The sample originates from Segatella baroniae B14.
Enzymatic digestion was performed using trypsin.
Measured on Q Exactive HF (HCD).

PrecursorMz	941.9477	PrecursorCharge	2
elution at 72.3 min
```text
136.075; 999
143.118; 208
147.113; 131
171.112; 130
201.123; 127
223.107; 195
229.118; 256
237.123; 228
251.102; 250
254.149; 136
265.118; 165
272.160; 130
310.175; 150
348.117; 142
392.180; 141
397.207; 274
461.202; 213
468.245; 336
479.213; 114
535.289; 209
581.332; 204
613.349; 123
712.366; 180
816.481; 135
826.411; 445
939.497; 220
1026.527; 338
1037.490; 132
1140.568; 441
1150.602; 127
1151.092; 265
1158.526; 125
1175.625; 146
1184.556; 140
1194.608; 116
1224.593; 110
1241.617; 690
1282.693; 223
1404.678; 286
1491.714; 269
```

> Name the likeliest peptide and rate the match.
* LDYSYTNSINMLASYK [99%]

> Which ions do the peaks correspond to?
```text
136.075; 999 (immonium Y)
143.118; 208 (n/a)
147.113; 131 (y1)
171.112; 130 (n/a)
201.123; 127 (a2)
223.107; 195 (int YS-CO)
229.118; 256 (b2)
237.123; 228 (int YT-CO)
251.102; 250 (int YS)
254.149; 136 (int LAS-H2O)
265.118; 165 (int YT)
272.160; 130 (int LAS)
310.175; 150 (y2)
348.117; 142 (n/a)
392.180; 141 (b3)
397.207; 274 (y3)
461.202; 213 (b4-H2O)
468.245; 336 (y4)
479.213; 114 (b4)
535.289; 209 (n/a)
581.332; 204 (y5)
613.349; 123 (n/a)
712.366; 180 (y6)
816.481; 135 (n/a)
826.411; 445 (y7)
939.497; 220 (y8)
1026.527; 338 (y9)
1037.490; 132 (n/a)
1140.568; 441 (y10)
1150.602; 127 (n/a)
1151.092; 265 (n/a)
1158.526; 125 (n/a)
1175.625; 146 (n/a)
1184.556; 140 (n/a)
1194.608; 116 (n/a)
1224.593; 110 (y11-NH3)
1241.617; 690 (y11)
1282.693; 223 (n/a)
1404.678; 286 (y12)
1491.714; 269 (y13)
```

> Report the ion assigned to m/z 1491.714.
It is y13 at m/z 1491.714: the last 13 residues (SYTNSINMLASYK), charge 1+.

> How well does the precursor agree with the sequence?
Against the calculated m/z of 941.9482, the error is -0.5 ppm.

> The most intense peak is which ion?
What appears at m/z 136.075 is immonium Y, namely the immonium ion of tyrosine.